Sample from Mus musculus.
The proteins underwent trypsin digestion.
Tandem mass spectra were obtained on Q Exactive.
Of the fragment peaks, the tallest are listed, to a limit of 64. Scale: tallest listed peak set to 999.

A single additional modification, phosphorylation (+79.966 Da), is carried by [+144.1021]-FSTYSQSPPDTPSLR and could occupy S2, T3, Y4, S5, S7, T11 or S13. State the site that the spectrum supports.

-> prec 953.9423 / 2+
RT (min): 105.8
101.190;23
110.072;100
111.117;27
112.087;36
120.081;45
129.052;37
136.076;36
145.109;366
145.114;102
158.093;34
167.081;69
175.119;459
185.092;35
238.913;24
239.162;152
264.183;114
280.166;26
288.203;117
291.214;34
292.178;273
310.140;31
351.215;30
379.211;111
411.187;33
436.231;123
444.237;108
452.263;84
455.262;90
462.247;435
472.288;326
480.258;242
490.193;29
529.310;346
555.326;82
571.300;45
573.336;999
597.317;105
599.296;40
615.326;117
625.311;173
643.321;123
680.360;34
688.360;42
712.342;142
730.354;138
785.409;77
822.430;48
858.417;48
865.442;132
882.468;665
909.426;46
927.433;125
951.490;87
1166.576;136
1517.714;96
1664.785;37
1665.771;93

Putting the modification on S7 matches b5 at 730.354 and b6 at 858.417; putting it on S5 does not. Putting the modification on S7 matches b4 at 643.321, b5 at 730.354 and b6 at 858.417; putting it on Y4 does not. For b3 at 480.258, b4 at 643.321 and b5 at 730.354, S7 gives a match and placement on T3 gives none. The site of modification is S7; the peptide is [+144.1021]-FSTYSQS[+79.9663]PPDTPSLR.

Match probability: 0.99
Matched peaks: R-NH3 immonium 112.087, F immonium 120.081, Y immonium 136.076, cleaved tag 145.109, y1-NH3 158.093, int(PS-H2O) 167.081, y1 175.119, int(PS) 185.092, a1 264.183, y2 288.203, b1 292.178, int(PPD) 310.140, a2 351.215, b2 379.211, int(PPDT) 411.187, a3 452.263, y4-NH3 455.262, b3-H2O 462.247, y4 472.288, b3 480.258, y5-H2O 555.326, y5 573.336, a4 615.326, b4-H2O 625.311, b4 643.321, y6 688.360, b5-H2O 712.342, b5 730.354, y7 785.409, b6 858.417, y8-NH3 865.442, y8 882.468, b7-H3PO4 927.433, y9-H3PO4 951.490, y11-H3PO4 1166.576, y14-H3PO4 1517.714